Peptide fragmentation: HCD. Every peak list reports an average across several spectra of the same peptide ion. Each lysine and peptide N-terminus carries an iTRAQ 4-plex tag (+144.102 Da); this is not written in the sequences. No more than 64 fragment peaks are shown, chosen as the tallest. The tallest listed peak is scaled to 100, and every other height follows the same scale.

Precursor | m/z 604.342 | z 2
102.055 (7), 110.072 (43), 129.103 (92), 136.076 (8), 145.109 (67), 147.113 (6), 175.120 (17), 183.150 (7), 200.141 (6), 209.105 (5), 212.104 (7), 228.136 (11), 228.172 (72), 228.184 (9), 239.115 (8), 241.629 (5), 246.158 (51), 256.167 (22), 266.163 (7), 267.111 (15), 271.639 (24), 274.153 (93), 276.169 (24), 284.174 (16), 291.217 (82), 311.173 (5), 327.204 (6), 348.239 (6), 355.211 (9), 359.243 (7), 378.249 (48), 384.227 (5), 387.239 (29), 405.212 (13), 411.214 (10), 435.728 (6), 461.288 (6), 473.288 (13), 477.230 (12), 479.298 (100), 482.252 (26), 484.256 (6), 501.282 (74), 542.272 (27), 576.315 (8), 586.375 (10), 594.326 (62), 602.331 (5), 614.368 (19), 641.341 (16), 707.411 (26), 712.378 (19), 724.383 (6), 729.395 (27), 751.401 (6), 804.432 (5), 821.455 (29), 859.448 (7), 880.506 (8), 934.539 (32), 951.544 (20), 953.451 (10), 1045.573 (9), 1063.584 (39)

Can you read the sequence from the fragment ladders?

Charge 2+ and m/z 604.342 put the neutral mass of the precursor at 1206.669 Da.

With water plus a proton (19.018) as the starting point, the y ladder from the C-terminus reads:
y1 291.217: +272.199 = K(+144.10)
y2 378.249: +87.032 = S
y3 479.298: +101.049 = T
y4 594.326: +115.028 = D
y5 707.411: +113.085 = L/I
y6 821.455: +114.044 = N
y7 934.539: +113.084 = L/I
Remaining mass between the last y ion and MH+: 273.14 = E with the terminal +144.10

Series: b; read from: N-terminus; start: a proton (1.007):
b1 274.153: +273.146 = E with the terminal +144.10
b2 387.239: +113.086 = L/I
b3 501.282: +114.043 = N
b4 614.368: +113.086 = L/I
b5 729.395: +115.027 = D
Spacing between the final b ion and MH+ minus water: 460.27 = an unresolved gap

This spectrum was matched to ELNIDTSK, which has a computed mass of 1206.670 Da. The masses do not tell L from I, so that choice is not read from the ladders.

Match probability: 99%
Peak identities: 102.06 -> imm(E) | 145.11 -> cleaved tag | 200.14 -> int LN-CO | 228.14 -> int LN | 246.16 -> a1+ | 274.15 -> b1+ | 291.22 -> y1+ | 359.24 -> a2+ | 378.25 -> y2+ | 387.24 -> b2+ | 461.29 -> y3-H2O+ | 473.29 -> a3+ | 479.30 -> y3+ | 484.26 -> b3-NH3+ | 501.28 -> b3+ | 576.32 -> y4-H2O+ | 586.38 -> a4+ | 594.33 -> y4+ | 614.37 -> b4+ | 707.41 -> y5+ | 729.40 -> b5+ | 804.43 -> y6-NH3+ | 821.46 -> y6+ | 934.54 -> y7+